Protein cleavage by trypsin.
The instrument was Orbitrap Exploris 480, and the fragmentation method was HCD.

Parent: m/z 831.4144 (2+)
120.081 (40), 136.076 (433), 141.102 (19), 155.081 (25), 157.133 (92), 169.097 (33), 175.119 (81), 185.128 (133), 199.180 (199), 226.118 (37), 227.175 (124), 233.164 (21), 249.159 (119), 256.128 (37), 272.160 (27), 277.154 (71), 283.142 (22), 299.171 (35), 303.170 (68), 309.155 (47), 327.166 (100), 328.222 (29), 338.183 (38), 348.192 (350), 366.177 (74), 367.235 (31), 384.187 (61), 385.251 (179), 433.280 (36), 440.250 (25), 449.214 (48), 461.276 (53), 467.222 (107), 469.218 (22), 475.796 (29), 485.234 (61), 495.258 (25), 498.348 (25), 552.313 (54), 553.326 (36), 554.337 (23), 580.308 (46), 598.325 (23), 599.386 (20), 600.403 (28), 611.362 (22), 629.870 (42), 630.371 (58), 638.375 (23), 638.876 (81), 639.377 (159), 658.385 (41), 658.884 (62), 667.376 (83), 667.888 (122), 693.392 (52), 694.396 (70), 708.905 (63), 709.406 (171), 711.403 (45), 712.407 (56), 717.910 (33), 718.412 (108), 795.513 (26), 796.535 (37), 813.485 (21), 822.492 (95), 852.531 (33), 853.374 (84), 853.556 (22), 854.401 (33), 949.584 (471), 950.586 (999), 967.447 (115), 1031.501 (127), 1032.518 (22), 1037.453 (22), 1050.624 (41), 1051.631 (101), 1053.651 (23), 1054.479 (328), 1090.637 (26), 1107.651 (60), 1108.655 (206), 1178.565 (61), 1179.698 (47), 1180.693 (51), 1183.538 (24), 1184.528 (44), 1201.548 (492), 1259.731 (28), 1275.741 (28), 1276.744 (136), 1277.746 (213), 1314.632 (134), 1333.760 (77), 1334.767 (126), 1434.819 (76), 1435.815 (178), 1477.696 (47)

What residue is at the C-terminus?
Arginine [R].

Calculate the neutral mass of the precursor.
1660.814 Da, from (m/z − 1.00728) × 2.

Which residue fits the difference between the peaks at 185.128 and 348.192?
The gap amounts to 163.064; the matching residue is tyrosine (Y) at residue mass 163.063.

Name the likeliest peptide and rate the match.
ALYIFSNGEDTLYR - high

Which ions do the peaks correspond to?
y1 +R = 175.12 | y2 +Y = 338.18 | y4 +TL = 552.31 | y8 = 967.45 | y9 +S = 1054.48 | y10 +F = 1201.55 | y11 +I = 1314.63 | y12 +Y = 1477.70 | b2 +AL = 185.13 | b3 +Y = 348.19 | b4 +I = 461.28 | y9-NH3 = 1037.45 | y10-H2O = 1183.54 | y10-NH3 = 1184.53 | a2 = 157.13 | a4 = 433.28 | F immonium = 120.08 | Y immonium = 136.08
Probably co-isolated: LITGPAGTPGPVTLPIR (2+), giving b2 = 227.18 | b3 = 328.22 | y5 = 599.39 | b8 = 711.40 | y7 = 795.51 | y8 = 852.53 | y9 = 949.58 | y10 = 1050.62 | y11 = 1107.65 | y13 = 1275.74